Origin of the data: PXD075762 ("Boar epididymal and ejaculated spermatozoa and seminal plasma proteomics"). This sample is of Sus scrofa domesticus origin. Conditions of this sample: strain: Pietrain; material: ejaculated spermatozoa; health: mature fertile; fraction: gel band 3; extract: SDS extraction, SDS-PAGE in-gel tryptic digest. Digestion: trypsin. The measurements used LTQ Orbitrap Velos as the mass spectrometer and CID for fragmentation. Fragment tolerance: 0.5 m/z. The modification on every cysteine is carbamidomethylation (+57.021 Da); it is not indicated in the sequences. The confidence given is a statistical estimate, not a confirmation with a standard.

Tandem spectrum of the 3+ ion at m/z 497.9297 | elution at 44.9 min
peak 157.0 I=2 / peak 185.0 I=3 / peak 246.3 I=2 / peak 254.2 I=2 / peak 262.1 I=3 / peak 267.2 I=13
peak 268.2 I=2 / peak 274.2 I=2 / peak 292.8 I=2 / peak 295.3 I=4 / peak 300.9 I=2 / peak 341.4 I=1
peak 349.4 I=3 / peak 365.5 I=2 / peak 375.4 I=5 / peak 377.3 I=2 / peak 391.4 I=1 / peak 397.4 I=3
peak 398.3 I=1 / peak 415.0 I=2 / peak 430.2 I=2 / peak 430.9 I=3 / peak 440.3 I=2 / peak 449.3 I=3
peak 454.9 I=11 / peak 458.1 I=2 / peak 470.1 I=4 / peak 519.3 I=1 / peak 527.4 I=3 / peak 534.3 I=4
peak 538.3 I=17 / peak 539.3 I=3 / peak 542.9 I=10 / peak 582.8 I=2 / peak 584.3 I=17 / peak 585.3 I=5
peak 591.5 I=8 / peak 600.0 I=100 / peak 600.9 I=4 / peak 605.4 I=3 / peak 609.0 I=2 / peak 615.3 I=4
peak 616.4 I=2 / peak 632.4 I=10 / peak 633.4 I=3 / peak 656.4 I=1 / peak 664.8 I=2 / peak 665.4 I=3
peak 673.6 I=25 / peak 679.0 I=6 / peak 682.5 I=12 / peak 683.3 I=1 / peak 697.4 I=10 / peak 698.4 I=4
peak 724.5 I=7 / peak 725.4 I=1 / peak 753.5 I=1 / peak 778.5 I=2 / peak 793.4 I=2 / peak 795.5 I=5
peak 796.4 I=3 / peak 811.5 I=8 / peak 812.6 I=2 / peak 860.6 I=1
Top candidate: KFENIYIGWGHK, 0.99
Monoisotopic mass: 1490.7670 Da
Precursor error: +0.2 ppm
Matched intensity: 62%
Bond coverage: 6 of 11
Order taken from the database: E3-I5, W9-K12
Fragment matches:
267.2  y2-NH3
349.4  y6++
377.3  a3
430.9  y7++
454.9  b7++
527.4  y4
584.3  y5
585.3  y5 isotope
600.0  y10-H2O++
609.0  y10++
615.3  b5-NH3
616.4  b5-NH3 isotope
632.4  b5
633.4  b5 isotope
673.6  b11++ or y11-H2O++
682.5  y11++
697.4  y6
698.4  y6 isotope
795.5  b6
796.4  b6 isotope